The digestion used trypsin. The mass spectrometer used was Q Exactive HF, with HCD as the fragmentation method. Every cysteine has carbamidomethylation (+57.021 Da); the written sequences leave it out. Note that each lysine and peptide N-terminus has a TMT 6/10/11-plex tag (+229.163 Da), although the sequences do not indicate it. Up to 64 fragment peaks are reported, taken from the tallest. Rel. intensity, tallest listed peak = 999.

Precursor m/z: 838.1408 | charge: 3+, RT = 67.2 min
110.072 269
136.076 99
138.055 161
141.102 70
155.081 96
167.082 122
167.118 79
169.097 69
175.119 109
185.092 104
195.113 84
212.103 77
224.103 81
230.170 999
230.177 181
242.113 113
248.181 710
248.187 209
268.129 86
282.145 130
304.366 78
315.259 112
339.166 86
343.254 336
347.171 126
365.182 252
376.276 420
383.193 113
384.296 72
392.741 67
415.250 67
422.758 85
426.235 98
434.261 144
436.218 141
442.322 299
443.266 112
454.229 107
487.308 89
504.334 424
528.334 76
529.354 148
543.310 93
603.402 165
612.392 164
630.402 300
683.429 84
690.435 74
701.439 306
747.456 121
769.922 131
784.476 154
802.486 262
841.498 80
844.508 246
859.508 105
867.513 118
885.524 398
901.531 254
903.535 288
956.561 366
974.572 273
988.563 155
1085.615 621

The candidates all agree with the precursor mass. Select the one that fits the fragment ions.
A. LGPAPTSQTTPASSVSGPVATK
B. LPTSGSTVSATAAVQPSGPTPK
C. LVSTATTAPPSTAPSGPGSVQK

C, LVSTATTAPPSTAPSGPGSVQK. Matched b and y ions by option: 2 for A, 2 for B and 20 for C.

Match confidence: 0.99
Assignments:
376.276	y1
504.334	y2
603.402	y3
690.435	y4
747.456	y5
844.508	y6
422.758	y6 2+
901.531	y7
988.563	y8
1085.615	y9
543.310	y9 2+
769.922	y14 2+
343.254	b1
442.322	b2
529.354	b3
630.402	b4
701.439	b5
802.486	b6
903.535	b7
974.572	b8
487.308	y2-NH3
612.392	b4-H2O
683.429	b5-H2O
784.476	b6-H2O
885.524	b7-H2O
956.561	b8-H2O
315.259	a1
141.102	int(AP-CO)
155.081	int(GP)
167.082	int(PS-H2O)
167.118	int(PP-CO)
169.097	int(AP)
185.092	int(PS)
195.113	int(PP)
212.103	int(GPG)
224.103	int(PSG-H2O)
242.113	int(PSG)
282.145	int(PPS)
339.166	int(PSGP)
383.193	int(PPST)
454.229	int(PPSTA)
230.170	cleaved tag